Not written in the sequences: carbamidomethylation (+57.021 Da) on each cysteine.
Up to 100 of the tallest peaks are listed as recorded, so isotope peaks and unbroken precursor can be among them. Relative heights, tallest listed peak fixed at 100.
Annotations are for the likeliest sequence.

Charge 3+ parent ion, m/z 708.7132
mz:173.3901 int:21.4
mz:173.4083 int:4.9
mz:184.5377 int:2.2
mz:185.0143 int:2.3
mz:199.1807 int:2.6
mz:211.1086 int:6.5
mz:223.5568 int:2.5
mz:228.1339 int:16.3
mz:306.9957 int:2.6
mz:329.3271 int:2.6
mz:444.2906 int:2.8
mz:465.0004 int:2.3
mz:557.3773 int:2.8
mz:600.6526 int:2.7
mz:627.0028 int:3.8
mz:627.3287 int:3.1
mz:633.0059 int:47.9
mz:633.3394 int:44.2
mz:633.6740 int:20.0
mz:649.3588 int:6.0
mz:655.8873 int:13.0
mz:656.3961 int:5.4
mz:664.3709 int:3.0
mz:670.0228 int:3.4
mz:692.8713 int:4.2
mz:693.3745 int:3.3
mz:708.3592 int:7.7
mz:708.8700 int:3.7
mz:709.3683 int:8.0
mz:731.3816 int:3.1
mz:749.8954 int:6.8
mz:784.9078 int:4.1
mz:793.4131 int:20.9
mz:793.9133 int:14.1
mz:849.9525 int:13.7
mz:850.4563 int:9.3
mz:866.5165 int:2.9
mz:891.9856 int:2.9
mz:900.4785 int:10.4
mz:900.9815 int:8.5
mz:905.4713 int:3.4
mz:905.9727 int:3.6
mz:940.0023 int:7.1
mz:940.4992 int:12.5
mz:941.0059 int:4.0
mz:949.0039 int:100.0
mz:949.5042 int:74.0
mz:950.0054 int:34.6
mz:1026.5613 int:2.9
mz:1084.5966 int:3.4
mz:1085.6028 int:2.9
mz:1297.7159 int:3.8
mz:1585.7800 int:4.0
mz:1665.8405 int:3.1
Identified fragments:
  444.29 y4
  557.38 y5 +L
  866.52 y8 +THA
  1026.56 y9 +C
  1297.72 y12 +GTL
  649.36 y12^2
  692.87 y13^2 +S
  749.90 y14^2 +N
  793.41 y15^2 +S
  849.95 y16^2 +I
  900.48 y17^2 +T
  600.65 y17^3
  949.00 y18^2 +P
  633.01 y18^3
  228.13 b2 +VQ
  784.91 y15-NH3^2
  940.00 y18-H2O^2
  940.50 y18-NH3^2
  211.11 b2-NH3
  633.34 y18^3+i
  633.67 y18^3+2i
  693.37 y13^2+i
  793.91 y15^2+i
  850.46 y16^2+i
  900.98 y17^2+i
  941.01 y18-NH3^2+i
  949.50 y18^2+i
  950.01 y18^2+2i
Proposed peptide: VQPTISNSGTLCTHALVLGR
Estimated confidence: 0.99
Modifications: only the fixed ones
Calculated monoisotopic mass: 2123.1157 Da
Error: +1.0 ppm
Cleavages seen: 11 of 19
Species: Ferrimicrobium acidiphilum
Neutral mass: 2123.118 Da

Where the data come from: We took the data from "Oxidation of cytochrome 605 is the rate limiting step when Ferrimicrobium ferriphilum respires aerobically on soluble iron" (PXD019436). Sample source (organism): Ferrimicrobium acidiphilum DSM 19497. Conditions of this sample: run type: fraction series; strain: DSM 19497; material: cells; fraction: basic reverse phase fraction 03. Digestion: trypsin. Which instrument and fragmentation? Orbitrap Fusion and HCD.